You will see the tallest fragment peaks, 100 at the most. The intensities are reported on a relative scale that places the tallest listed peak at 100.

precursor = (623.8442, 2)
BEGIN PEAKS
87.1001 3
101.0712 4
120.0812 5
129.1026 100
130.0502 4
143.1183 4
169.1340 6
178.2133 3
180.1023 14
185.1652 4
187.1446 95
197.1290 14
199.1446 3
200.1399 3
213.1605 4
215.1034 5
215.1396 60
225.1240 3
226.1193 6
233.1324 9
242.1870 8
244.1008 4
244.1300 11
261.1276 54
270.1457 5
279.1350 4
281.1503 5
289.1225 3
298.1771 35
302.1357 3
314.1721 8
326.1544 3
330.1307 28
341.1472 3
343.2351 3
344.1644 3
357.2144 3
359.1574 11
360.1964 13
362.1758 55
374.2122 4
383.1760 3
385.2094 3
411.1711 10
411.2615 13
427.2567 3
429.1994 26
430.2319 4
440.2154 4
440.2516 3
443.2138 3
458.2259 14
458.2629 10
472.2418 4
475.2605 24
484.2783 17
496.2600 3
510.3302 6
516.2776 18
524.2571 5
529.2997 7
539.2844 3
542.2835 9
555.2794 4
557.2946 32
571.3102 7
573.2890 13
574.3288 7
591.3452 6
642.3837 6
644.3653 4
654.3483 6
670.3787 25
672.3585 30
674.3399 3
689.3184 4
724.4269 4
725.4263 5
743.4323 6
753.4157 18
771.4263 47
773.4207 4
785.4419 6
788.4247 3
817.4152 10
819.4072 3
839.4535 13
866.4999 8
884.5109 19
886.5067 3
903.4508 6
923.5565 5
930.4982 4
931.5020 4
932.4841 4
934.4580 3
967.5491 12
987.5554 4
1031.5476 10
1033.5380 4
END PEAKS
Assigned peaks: -
Top candidate: unidentified

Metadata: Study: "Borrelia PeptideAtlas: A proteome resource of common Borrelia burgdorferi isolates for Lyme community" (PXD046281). Sample organism: Borreliella burgdorferi. Sample details: run type: fraction series; strain: B31-5A4; extract: total proteome, high pH reversed-phase fractionation; fraction: fraction 13.